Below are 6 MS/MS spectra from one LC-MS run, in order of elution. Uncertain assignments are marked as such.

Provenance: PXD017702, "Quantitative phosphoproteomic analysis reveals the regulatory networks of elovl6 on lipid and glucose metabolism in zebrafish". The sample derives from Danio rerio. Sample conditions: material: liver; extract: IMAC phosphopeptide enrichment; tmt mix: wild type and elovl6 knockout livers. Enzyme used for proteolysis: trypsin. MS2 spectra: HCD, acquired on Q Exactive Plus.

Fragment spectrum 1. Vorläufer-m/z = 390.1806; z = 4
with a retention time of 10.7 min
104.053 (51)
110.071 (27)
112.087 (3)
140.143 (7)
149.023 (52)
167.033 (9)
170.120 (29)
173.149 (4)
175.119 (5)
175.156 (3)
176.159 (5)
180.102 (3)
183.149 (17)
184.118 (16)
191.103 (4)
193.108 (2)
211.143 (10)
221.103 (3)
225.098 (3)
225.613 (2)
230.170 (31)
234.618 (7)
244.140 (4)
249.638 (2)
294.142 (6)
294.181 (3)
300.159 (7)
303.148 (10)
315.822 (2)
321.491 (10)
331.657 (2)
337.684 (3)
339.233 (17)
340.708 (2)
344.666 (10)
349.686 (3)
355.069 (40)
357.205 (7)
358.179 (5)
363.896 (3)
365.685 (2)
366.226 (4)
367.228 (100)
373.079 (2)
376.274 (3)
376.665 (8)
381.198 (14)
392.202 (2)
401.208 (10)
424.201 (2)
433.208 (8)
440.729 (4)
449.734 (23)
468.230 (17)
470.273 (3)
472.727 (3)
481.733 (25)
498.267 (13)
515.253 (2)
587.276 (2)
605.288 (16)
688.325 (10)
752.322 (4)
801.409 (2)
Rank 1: [+229.1629]-HMPLM[+15.9949]HSHS[+79.9663]R [98%]
Matched intensity: 59%
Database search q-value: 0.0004
Source protein: SH3 and multiple ankyrin repeat domains protein 3 isoform X1 (shank3a, A0AC58HWG2)
Order taken from the database: P3-S9
Fragment matches:
104.053 (51) = immonium M
110.071 (27) = immonium H
112.087 (3) = immonium R-NH3
140.143 (7) = ?
149.023 (52) = ?
167.033 (9) = ?
170.120 (29) = ?
173.149 (4) = ?
175.119 (5) = y1
175.156 (3) = ?
176.159 (5) = ?
180.102 (3) = ?
183.149 (17) = int PL-CO
184.118 (16) = b1^2
191.103 (4) = y3-H3PO4^2
193.108 (2) = ?
211.143 (10) = int PL
221.103 (3) = ?
225.098 (3) = int HS
225.613 (2) = ?
230.170 (31) = tag ion
234.618 (7) = y4-H3PO4^2
244.140 (4) = y2-H3PO4
249.638 (2) = b2^2
294.142 (6) = ?
294.181 (3) = ?
300.159 (7) = ?
303.148 (10) = y5-H3PO4^2
315.822 (2) = ?
321.491 (10) = ?
331.657 (2) = ?
337.684 (3) = ?
339.233 (17) = a1
340.708 (2) = ?
344.666 (10) = ?
349.686 (3) = ?
355.069 (40) = ?
357.205 (7) = ?
358.179 (5) = int PLM[+15.9949]
363.896 (3) = ?
365.685 (2) = precursor-H3PO4^4
366.226 (4) = ?
367.228 (100) = b1
373.079 (2) = ?
376.274 (3) = ?
376.665 (8) = y6-H3PO4^2
381.198 (14) = y3-H3PO4
392.202 (2) = ?
401.208 (10) = ?
424.201 (2) = ?
433.208 (8) = y7-H3PO4^2
440.729 (4) = ?
449.734 (23) = ?
468.230 (17) = y4-H3PO4
470.273 (3) = a2
472.727 (3) = ?
481.733 (25) = y8-H3PO4^2
498.267 (13) = b2
515.253 (2) = ?
587.276 (2) = ?
605.288 (16) = y5-H3PO4
688.325 (10) = ?
752.322 (4) = y6-H3PO4
801.409 (2) = ?

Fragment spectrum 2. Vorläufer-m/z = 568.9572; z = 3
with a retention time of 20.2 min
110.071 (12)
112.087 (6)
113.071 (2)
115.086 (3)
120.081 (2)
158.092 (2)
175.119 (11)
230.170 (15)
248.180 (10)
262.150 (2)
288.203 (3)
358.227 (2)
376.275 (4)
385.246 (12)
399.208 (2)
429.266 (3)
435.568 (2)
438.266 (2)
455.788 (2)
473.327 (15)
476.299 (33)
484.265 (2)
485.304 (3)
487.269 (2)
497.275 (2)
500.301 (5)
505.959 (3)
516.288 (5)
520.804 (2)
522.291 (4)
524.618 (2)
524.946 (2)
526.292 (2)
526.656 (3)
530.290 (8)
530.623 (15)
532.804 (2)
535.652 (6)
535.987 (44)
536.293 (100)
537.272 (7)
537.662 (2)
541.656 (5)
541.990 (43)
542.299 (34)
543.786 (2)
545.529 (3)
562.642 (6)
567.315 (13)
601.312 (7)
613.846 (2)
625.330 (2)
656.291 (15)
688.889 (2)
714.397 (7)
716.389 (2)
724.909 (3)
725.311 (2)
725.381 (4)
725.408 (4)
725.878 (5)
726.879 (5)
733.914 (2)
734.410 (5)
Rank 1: [+229.1629]-QAALRIS[+79.9663]PC[+57.0215]HSR [99%]
Matched intensity: 42%
Source protein: Kazrin, periplakin interacting protein b isoform X1 (kaznb, A0A8M6Z133)
Order taken from the database: L4-R5, I6-S7, P8-C9
Fragment matches:
110.071 (12) = immonium H
112.087 (6) = immonium R-NH3
113.071 (2) = ?
115.086 (3) = ?
120.081 (2) = ?
158.092 (2) = y1-NH3
175.119 (11) = y1
230.170 (15) = tag ion
248.180 (10) = ?
262.150 (2) = y2
288.203 (3) = ?
358.227 (2) = b1
376.275 (4) = ?
385.246 (12) = b5^2
399.208 (2) = y3
429.266 (3) = b2
435.568 (2) = ?
438.266 (2) = ?
455.788 (2) = ?
473.327 (15) = ?
476.299 (33) = b7-H3PO4^2
484.265 (2) = ?
485.304 (3) = ?
487.269 (2) = ?
497.275 (2) = ?
500.301 (5) = b3
505.959 (3) = ?
516.288 (5) = b7-H2O^2
520.804 (2) = ?
522.291 (4) = ?
524.618 (2) = ?
524.946 (2) = ?
526.292 (2) = ?
526.656 (3) = ?
530.290 (8) = ?
530.623 (15) = ?
532.804 (2) = ?
535.652 (6) = ?
535.987 (44) = ?
536.293 (100) = precursor-H3PO4^3
537.272 (7) = ?
537.662 (2) = ?
541.656 (5) = ?
541.990 (43) = ?
542.299 (34) = ?
543.786 (2) = ?
545.529 (3) = ?
562.642 (6) = ?
567.315 (13) = ?
601.312 (7) = ?
613.846 (2) = ?
625.330 (2) = y11-H3PO4^2
656.291 (15) = y5
688.889 (2) = ?
714.397 (7) = ?
716.389 (2) = ?
724.909 (3) = ?
725.311 (2) = y6-H3PO4
725.381 (4) = ?
725.408 (4) = ?
725.878 (5) = ?
726.879 (5) = ?
733.914 (2) = ?
734.410 (5) = ?

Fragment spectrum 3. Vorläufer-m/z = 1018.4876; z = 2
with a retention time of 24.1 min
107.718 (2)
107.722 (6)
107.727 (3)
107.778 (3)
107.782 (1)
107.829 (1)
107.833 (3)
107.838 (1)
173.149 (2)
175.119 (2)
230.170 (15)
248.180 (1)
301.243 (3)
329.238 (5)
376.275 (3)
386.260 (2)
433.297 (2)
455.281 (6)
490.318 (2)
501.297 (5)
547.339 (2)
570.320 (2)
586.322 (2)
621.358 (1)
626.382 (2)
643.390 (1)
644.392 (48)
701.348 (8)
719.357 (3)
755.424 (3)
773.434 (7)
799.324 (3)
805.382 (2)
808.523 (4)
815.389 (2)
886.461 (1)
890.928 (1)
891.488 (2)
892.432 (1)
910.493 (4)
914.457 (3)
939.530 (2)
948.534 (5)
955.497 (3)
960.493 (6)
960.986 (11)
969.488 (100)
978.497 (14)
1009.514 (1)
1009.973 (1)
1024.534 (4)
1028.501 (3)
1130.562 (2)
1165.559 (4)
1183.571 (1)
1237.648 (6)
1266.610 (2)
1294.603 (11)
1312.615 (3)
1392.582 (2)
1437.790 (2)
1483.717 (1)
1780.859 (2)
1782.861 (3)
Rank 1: [+229.1629]-VGS[+79.9663]MDNVNHEPGGGK[+229.1629] [99%]
Matched intensity: 71%
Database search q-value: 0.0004
Source protein: Uncharacterized protein isoform X1 (LOC100001114, A0AC58ISR3)
Order taken from the database: M4-D5, N6-V7
Fragment matches:
107.718 (2) = ?
107.722 (6) = ?
107.727 (3) = ?
107.778 (3) = ?
107.782 (1) = ?
107.829 (1) = ?
107.833 (3) = ?
107.838 (1) = ?
173.149 (2) = ?
175.119 (2) = ?
230.170 (15) = tag ion
248.180 (1) = ?
301.243 (3) = a1
329.238 (5) = b1
376.275 (3) = y1
386.260 (2) = b2
433.297 (2) = y2
455.281 (6) = b3-H3PO4
490.318 (2) = y3
501.297 (5) = ?
547.339 (2) = y4
570.320 (2) = ?
586.322 (2) = b4-H3PO4
621.358 (1) = ?
626.382 (2) = ?
643.390 (1) = ?
644.392 (48) = y5
701.348 (8) = b5-H3PO4
719.357 (3) = ?
755.424 (3) = y6-H2O
773.434 (7) = y6
799.324 (3) = b5
805.382 (2) = y14-H3PO4^2
808.523 (4) = ?
815.389 (2) = b6-H3PO4
886.461 (1) = ?
890.928 (1) = ?
891.488 (2) = ?
892.432 (1) = ?
910.493 (4) = y7
914.457 (3) = b7-H3PO4
939.530 (2) = ?
948.534 (5) = ?
955.497 (3) = ?
960.493 (6) = ?
960.986 (11) = ?
969.488 (100) = precursor-H3PO4^2
978.497 (14) = ?
1009.514 (1) = ?
1009.973 (1) = precursor-NH3^2
1024.534 (4) = y8
1028.501 (3) = b8-H3PO4
1130.562 (2) = ?
1165.559 (4) = b9-H3PO4
1183.571 (1) = ?
1237.648 (6) = y10
1266.610 (2) = ?
1294.603 (11) = b10-H3PO4
1312.615 (3) = ?
1392.582 (2) = b10
1437.790 (2) = ?
1483.717 (1) = y12
1780.859 (2) = ?
1782.861 (3) = ?

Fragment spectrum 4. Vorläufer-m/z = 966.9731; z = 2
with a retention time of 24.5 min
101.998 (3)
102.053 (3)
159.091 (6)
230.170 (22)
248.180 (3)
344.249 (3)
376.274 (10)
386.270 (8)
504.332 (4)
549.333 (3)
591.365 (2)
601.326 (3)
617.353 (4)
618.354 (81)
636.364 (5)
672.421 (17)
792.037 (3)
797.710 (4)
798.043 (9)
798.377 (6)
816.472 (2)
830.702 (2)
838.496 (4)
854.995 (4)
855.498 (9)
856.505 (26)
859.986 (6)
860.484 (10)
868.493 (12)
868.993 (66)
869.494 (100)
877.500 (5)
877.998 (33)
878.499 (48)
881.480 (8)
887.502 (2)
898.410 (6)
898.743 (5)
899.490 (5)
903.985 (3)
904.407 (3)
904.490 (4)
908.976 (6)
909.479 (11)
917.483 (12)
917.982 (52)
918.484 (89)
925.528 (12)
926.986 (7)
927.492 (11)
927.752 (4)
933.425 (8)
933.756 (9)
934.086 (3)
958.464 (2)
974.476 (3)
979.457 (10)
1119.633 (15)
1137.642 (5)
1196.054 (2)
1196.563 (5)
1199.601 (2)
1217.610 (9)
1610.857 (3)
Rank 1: [+229.1629]-RYS[+79.9663]PPS[+79.9663]PSPAQK[+229.1629] [80%]; else [+229.1629]-RYS[+79.9663]PPSPS[+79.9663]PAQK[+229.1629] [20%]
The doubt is over which residue is modified.
Source protein: Serine/arginine repetitive matrix protein 1 (srrm1, E7F1X7)
Fragment matches, assuming the first:
101.998 (3) = ?
102.053 (3) = ?
159.091 (6) = ?
230.170 (22) = tag ion
248.180 (3) = ?
344.249 (3) = ?
376.274 (10) = y1
386.270 (8) = b1
504.332 (4) = y2
549.333 (3) = b2
591.365 (2) = ?
601.326 (3) = ?
617.353 (4) = ?
618.354 (81) = b3-H3PO4
636.364 (5) = ?
672.421 (17) = y4
792.037 (3) = ?
797.710 (4) = ?
798.043 (9) = ?
798.377 (6) = ?
816.472 (2) = ?
830.702 (2) = ?
838.496 (4) = y6-H2O
854.995 (4) = ?
855.498 (9) = ?
856.505 (26) = y6
859.986 (6) = ?
860.484 (10) = ?
868.493 (12) = ?
868.993 (66) = ?
869.494 (100) = ?
877.500 (5) = ?
877.998 (33) = ?
878.499 (48) = ?
881.480 (8) = ?
887.502 (2) = ?
898.410 (6) = ?
898.743 (5) = ?
899.490 (5) = ?
903.985 (3) = ?
904.407 (3) = ?
904.490 (4) = ?
908.976 (6) = ?
909.479 (11) = ?
917.483 (12) = ?
917.982 (52) = precursor-H3PO4^2
918.484 (89) = precursor-H3PO4^2 M+1
925.528 (12) = y7-H3PO4
926.986 (7) = ?
927.492 (11) = ?
927.752 (4) = ?
933.425 (8) = ?
933.756 (9) = ?
934.086 (3) = ?
958.464 (2) = precursor-NH3^2
974.476 (3) = ?
979.457 (10) = b6-H3PO4
1119.633 (15) = y9-H3PO4
1137.642 (5) = ?
1196.054 (2) = ?
1196.563 (5) = ?
1199.601 (2) = y9-H2O
1217.610 (9) = y9
1610.857 (3) = ?

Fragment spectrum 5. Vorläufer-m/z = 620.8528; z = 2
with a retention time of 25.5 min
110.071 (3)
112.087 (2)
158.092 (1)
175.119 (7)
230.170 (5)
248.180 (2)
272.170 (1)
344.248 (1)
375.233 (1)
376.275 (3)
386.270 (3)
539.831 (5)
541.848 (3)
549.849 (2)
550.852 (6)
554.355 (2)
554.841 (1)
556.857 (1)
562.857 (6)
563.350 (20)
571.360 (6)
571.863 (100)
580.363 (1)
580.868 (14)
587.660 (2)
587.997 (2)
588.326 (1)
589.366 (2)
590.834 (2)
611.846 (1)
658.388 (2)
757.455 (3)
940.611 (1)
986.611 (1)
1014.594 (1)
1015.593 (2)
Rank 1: [+229.1629]-RVS[+79.9663]TLSIR [90%]; else [+229.1629]-RVST[+79.9663]LSIR [5%]
The doubt is over which residue is modified.
Matched intensity: 62%
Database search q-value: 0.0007
Source protein: Insulin-degrading enzyme (ide, A0A8M2BGX2)
Order taken from the database: V2-S3, T4-L5, S6-I7
Fragment matches, assuming the first:
110.071 (3) = ?
112.087 (2) = immonium R-NH3
158.092 (1) = y1-NH3
175.119 (7) = y1
230.170 (5) = tag ion
248.180 (2) = ?
272.170 (1) = ?
344.248 (1) = ?
375.233 (1) = y3
376.275 (3) = ?
386.270 (3) = b1
539.831 (5) = ?
541.848 (3) = ?
549.849 (2) = ?
550.852 (6) = ?
554.355 (2) = b3-H3PO4
554.841 (1) = ?
556.857 (1) = ?
562.857 (6) = ?
563.350 (20) = ?
571.360 (6) = y5-H2O
571.863 (100) = precursor-H3PO4^2
580.363 (1) = ?
580.868 (14) = ?
587.660 (2) = ?
587.997 (2) = ?
588.326 (1) = ?
589.366 (2) = y5
590.834 (2) = ?
611.846 (1) = precursor-H2O^2
658.388 (2) = y6-H3PO4
757.455 (3) = y7-H3PO4
940.611 (1) = ?
986.611 (1) = ?
1014.594 (1) = ?
1015.593 (2) = ?

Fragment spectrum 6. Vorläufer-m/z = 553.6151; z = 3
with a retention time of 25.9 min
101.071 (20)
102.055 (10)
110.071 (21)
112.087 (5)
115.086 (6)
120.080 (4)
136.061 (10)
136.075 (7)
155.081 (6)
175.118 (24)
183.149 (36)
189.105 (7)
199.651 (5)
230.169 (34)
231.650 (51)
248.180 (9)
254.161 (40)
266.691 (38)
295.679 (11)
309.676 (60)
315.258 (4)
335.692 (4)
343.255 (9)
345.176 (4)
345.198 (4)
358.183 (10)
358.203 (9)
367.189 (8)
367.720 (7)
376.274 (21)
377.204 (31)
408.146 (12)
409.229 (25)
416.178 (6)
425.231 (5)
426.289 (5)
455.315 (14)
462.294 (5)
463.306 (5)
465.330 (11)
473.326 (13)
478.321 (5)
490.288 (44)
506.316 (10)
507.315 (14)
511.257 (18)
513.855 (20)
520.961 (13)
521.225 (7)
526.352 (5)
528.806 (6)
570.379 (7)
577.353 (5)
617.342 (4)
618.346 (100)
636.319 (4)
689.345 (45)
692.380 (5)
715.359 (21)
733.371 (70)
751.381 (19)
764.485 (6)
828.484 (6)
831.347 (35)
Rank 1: [+229.1629]-M[+15.9949]IQPLPGTS[+79.9663]PHR [95%]; else [+229.1629]-M[+15.9949]IQPLPGT[+79.9663]SPHR [5%]
The doubt is over which residue is modified.
Matched intensity: 41%
Source protein: Pleckstrin homology domain-containing family N member 1 (plekhn1, E7FEZ0)
Order taken from the database: P4-L5, P6-S9, P10-H11
Fragment matches, assuming the first:
101.071 (20) = immonium Q
102.055 (10) = ?
110.071 (21) = immonium H
112.087 (5) = immonium R-NH3
115.086 (6) = ?
120.080 (4) = ?
136.061 (10) = ?
136.075 (7) = ?
155.081 (6) = ?
175.118 (24) = y1
183.149 (36) = ?
189.105 (7) = ?
199.651 (5) = ?
230.169 (34) = tag ion
231.650 (51) = ?
248.180 (9) = ?
254.161 (40) = ?
266.691 (38) = ?
295.679 (11) = ?
309.676 (60) = ?
315.258 (4) = ?
335.692 (4) = ?
343.255 (9) = ?
345.176 (4) = ?
345.198 (4) = ?
358.183 (10) = ?
358.203 (9) = ?
367.189 (8) = y7-H3PO4^2
367.720 (7) = ?
376.274 (21) = ?
377.204 (31) = b1
408.146 (12) = ?
409.229 (25) = y3
416.178 (6) = y7^2
425.231 (5) = ?
426.289 (5) = b2-CH4SO
455.315 (14) = ?
462.294 (5) = a2
463.306 (5) = ?
465.330 (11) = ?
473.326 (13) = ?
478.321 (5) = ?
490.288 (44) = b2
506.316 (10) = ?
507.315 (14) = ?
511.257 (18) = ?
513.855 (20) = ?
520.961 (13) = ?
521.225 (7) = ?
526.352 (5) = ?
528.806 (6) = ?
570.379 (7) = ?
577.353 (5) = ?
617.342 (4) = ?
618.346 (100) = b3
636.319 (4) = y6-H3PO4
689.345 (45) = ?
692.380 (5) = ?
715.359 (21) = ?
733.371 (70) = y7-H3PO4
751.381 (19) = ?
764.485 (6) = b5-CH4SO
828.484 (6) = b5
831.347 (35) = y7